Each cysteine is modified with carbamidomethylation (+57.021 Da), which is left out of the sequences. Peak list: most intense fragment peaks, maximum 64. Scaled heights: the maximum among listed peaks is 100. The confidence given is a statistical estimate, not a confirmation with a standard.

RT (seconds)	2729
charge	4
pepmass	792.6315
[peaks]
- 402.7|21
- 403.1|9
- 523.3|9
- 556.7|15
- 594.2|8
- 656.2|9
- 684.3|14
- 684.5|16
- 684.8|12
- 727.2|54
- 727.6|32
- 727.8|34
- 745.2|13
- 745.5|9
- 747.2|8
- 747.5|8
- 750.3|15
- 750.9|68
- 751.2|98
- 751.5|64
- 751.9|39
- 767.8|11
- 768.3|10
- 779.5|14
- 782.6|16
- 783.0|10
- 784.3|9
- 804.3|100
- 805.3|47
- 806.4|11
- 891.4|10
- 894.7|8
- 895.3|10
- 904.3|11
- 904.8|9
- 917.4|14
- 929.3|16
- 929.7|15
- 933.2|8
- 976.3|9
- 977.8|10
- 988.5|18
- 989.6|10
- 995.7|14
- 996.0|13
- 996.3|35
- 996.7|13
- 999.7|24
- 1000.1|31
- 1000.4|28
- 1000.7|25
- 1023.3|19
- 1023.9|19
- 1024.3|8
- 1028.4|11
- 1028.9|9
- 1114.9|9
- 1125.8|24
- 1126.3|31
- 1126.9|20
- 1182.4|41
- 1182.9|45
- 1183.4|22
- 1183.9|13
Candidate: VAAEDWKKGETFSCM(ox)VGHEALPLAFTQK at M+1 (confidence 0.85); or anything else (confidence 0.15)
Modified residues: oxidation on M15
Molecular formula: C141H216N36O43S2
Calculated monoisotopic mass: 3165.5263 Da
Explained intensity: 29%
Measured neutral mass: 3166.497 Da (M+1 peak)
Residues the ladder does not order: V1-C14, M15-E19, P22-L23, F25-K28
Fragment matches:
523.3: y4
594.2: y5
804.3: y7
917.4: y8
988.5: y9
779.5: y14²⁺
727.2: b19³⁺
1125.8: b20²⁺
750.9: b20³⁺
1182.4: b21²⁺
805.3: y7 iso1
989.6: y9 iso1

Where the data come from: Sample origin: Homo sapiens. The study asks which serum proteins travel with IgA1 in circulating immune complexes in IgA nephropathy. Serum IgA1 from patients and healthy controls was purified and separated by size exclusion chromatography into three molecular forms: immune complexes, polymeric IgA1 and monomeric IgA1. Each form was proteolytically digested and its proteome profiled by LC-MS. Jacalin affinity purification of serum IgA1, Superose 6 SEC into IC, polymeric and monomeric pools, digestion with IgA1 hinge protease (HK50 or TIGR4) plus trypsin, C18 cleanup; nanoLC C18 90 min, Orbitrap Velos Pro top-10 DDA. The peptides result from digestion with trypsin. Setup: LTQ Orbitrap Velos, CID. The fragment scans are low resolution (about ±0.5 m/z).